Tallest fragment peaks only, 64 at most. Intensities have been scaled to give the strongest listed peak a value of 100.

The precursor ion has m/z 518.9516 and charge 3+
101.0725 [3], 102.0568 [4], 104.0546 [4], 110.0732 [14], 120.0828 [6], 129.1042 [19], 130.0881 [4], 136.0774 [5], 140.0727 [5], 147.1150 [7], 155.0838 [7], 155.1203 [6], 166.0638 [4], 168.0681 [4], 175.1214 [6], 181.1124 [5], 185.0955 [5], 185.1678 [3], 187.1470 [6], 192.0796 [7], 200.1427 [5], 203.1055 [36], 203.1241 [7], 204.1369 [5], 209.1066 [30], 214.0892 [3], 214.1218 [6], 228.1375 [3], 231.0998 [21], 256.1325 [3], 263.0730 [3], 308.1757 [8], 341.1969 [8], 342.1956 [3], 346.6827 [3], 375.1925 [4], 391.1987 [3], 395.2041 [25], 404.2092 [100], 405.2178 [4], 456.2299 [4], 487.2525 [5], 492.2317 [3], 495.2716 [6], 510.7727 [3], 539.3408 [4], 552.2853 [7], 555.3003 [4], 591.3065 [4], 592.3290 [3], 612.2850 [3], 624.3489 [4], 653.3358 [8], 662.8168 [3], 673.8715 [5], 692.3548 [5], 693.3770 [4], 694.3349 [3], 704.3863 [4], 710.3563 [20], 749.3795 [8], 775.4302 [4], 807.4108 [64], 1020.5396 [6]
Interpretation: AHVNIGTIGHVDHGK (near certain)
Mods: none; Precursor error: +17.1 ppm; Cleavages seen: 13 of 14; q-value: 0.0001; Protein match: Elongation factor Tu (tuf, A0A2R7ZTT3); Protein's organism: Carnobacterium divergens; Precursor neutral mass: 1553.833 Da; Order not fixed by the main ion series: N4-I5
Ion assignments:
- 110.0732: imm H
- 129.1042: y1-H2O
- 130.0881: y1-NH3
- 147.1150: y1
- 181.1124: a2
- 204.1369: y2
- 209.1066: b2
- 308.1757: b3
- 341.1969: y3
- 346.6827: y6(2+)
- 375.1925: y7(2+)
- 404.2092: b4-H2O
- 456.2299: y4
- 495.2716: y14(3+)
- 510.7727: y10(2+)
- 555.3003: y5
- 592.3290: b6
- 673.8715: y13(2+)
- 692.3548: y6
- 693.3770: b7
- 749.3795: y7
- 1020.5396: y10

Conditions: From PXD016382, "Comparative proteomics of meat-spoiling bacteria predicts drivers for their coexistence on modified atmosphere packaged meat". Cleavage enzyme: trypsin. Peptides were fragmented with HCD and the spectra were recorded on Q Exactive HF-X.